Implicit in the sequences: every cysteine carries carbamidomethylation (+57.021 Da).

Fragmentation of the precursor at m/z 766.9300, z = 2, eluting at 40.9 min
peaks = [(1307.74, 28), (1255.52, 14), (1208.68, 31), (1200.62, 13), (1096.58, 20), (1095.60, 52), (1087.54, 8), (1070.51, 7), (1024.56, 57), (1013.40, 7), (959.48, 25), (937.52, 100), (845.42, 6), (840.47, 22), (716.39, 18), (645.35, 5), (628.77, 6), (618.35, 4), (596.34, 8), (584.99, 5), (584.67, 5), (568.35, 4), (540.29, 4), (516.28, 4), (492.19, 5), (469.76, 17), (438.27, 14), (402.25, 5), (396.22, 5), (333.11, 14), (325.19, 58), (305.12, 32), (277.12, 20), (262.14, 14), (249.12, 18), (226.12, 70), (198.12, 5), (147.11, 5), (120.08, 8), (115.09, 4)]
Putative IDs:
#1 PQVLASPPVQNGGLR, 99%
Mods: none | Mass error: -1.1 ppm | Explained intensity: 61% | Bond coverage: 8 of 14 | Protein match: RELT-like protein 2 (RELL2, Q8NC24)
Assigned peaks: 402.25 y4+, 516.28 y5+ +N, 840.47 y8+ +PVQ, 937.52 y9+ +P, 1024.56 y10+ +S, 1095.60 y11+ +A, 1208.68 y12+ +L, 1307.74 y13+ +V, 226.12 b2+ +PQ, 325.19 b3+ +V, 438.27 b4+ +L, 596.34 b6+ +AS, 198.12 a2+, 568.35 a6+

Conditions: Biological source: Homo sapiens. The data were collected using HCD fragmentation.